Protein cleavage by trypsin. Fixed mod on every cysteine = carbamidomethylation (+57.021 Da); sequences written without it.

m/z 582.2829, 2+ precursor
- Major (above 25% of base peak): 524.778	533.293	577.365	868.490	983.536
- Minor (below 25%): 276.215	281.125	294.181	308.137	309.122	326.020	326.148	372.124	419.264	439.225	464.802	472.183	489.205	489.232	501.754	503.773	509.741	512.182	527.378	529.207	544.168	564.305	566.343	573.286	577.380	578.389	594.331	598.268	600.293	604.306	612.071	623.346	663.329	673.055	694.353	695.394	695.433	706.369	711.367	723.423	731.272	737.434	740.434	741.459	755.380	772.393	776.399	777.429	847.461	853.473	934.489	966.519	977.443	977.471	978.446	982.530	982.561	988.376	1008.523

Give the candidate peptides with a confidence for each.
T[+79.9663]NQYGILFK, 0.99

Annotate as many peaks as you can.
- 294.181: y2
- 577.365: y5
- 740.434: y6
- 868.490: y7
- 982.530: y8
- 326.148: b3-H3PO4
- 489.205: b4-H3PO4
- 772.393: b7-H3PO4
- 533.293: precursor-H3PO4^2+